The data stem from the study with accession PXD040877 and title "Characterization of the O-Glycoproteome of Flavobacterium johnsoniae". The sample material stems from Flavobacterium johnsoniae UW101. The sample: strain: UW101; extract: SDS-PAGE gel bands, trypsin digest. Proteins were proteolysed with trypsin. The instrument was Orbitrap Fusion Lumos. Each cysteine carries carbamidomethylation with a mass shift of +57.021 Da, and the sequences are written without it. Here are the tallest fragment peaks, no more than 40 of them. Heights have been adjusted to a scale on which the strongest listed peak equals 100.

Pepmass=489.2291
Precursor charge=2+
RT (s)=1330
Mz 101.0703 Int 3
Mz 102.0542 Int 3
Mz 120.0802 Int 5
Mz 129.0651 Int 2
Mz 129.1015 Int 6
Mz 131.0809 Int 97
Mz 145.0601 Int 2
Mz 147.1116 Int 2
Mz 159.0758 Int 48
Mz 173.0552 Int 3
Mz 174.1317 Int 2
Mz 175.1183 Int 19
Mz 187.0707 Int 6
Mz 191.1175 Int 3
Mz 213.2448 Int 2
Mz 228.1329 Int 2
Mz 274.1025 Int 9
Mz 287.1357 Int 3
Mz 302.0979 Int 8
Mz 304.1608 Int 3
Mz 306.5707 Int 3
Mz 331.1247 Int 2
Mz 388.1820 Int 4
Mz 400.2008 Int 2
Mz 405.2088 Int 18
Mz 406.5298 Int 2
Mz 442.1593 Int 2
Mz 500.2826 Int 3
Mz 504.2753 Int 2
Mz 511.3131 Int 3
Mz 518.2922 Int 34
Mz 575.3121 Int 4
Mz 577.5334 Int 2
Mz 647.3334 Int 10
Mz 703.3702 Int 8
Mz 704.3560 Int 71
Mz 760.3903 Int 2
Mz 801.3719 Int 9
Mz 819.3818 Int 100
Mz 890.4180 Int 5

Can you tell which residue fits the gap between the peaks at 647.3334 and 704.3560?
Observed 57.0226, residue mass 57.0215, matched to glycine (G).

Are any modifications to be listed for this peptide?
No modification to report.

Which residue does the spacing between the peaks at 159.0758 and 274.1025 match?
The residue matching the gap of 115.0267 is aspartate (D), residue mass 115.0269.

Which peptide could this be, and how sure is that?
SADGELTER
Conf.: 0.99

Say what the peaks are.
  102.05 imm(E)
  131.08 a2
  145.06 int DG-CO
  159.08 b2
  173.06 int DG
  175.12 y1
  187.07 int AD
  274.10 b3
  287.14 y2-NH3
  302.10 int DGE
  304.16 y2
  331.12 b4
  388.18 y3-NH3
  405.21 y3
  442.16 b5-H2O
  500.28 y4-H2O
  518.29 y4
  647.33 y5
  704.36 y6
  801.37 y7-H2O
  819.38 y7
  890.42 y8